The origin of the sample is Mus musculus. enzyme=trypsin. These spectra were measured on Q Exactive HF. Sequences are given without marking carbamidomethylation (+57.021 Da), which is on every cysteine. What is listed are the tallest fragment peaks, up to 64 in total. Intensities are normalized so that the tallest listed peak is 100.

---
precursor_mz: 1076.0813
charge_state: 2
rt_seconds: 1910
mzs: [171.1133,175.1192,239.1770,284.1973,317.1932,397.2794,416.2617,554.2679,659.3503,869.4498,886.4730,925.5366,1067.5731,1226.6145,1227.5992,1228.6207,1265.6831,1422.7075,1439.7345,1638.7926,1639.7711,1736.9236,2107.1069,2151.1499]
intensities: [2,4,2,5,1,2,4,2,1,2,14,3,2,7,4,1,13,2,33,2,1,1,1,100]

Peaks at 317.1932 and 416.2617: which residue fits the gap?
The gap equals 99.0685 and corresponds to valine (V), which has a residue mass of 99.0684.

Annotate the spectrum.
m/z 171.1133: b(2)
m/z 175.1192: y(1)
m/z 284.1973: b(3)
m/z 317.1932: y(3)
m/z 397.2794: b(4)
m/z 416.2617: y(4)
m/z 659.3503: y(6)
m/z 869.4498: y(8)-NH3
m/z 886.4730: y(8)
m/z 1067.5731: p-NH3 2+
m/z 1226.6145: y(11)
m/z 1265.6831: b(12)
m/z 1422.7075: y(13)-NH3
m/z 1439.7345: y(13)
m/z 1638.7926: y(15)-NH3
m/z 2151.1499: p

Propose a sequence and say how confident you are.
VAIIVTDGRPQDQVNEVAAR
Confidence: secure, 99%

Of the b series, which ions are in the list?
b2, b3, b4 and b12.

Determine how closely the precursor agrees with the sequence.
Calc. m/z 1076.0795, error +1.7 ppm.

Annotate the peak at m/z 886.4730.
m/z 886.4730 represents y(8), namely the last 8 residues (QVNEVAAR), charge 1+.